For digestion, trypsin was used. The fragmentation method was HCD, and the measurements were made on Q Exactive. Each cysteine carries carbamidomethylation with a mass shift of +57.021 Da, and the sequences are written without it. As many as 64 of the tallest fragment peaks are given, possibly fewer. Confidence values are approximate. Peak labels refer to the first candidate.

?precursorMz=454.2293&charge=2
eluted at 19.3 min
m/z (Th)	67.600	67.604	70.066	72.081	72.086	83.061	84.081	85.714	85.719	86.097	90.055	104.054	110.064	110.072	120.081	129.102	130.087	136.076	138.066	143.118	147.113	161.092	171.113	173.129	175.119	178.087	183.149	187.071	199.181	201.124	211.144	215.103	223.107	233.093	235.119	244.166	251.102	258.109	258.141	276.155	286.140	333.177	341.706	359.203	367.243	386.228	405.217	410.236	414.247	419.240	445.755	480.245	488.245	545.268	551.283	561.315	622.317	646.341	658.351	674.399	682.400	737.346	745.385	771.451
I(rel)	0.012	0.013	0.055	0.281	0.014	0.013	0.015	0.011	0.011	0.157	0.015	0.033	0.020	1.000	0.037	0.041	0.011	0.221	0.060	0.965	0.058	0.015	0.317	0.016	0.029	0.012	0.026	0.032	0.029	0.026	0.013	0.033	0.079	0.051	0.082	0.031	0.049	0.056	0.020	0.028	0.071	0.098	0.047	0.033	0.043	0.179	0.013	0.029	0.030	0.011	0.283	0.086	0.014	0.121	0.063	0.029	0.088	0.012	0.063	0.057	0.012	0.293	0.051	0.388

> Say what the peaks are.
147.11 y1 +K, 276.16 y2 +E, 333.18 y3 +G, 480.25 y4 +F, 551.28 y5 +A, 622.32 y6 +A, 737.35 y7 +D, 171.11 b2 +AV, 286.14 b3 +D, 129.10 y1-H2O, 130.09 y1-NH3, 143.12 a2, 258.11 int(DAA), 72.08 V immonium, 84.08 K-NH3 immonium, 120.08 F immonium

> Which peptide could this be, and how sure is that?
1. AVDAAFGEK, probability 99%

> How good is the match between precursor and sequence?
The theoretical value, m/z 454.2296, yields a relative error of -0.7 ppm.

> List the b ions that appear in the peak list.
b2 and b3.

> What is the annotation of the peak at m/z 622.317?
The peak at m/z 622.317 is y6: the last 6 residues (AAFGEK), charge 1+.

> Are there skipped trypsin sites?
Missed cleavages: none.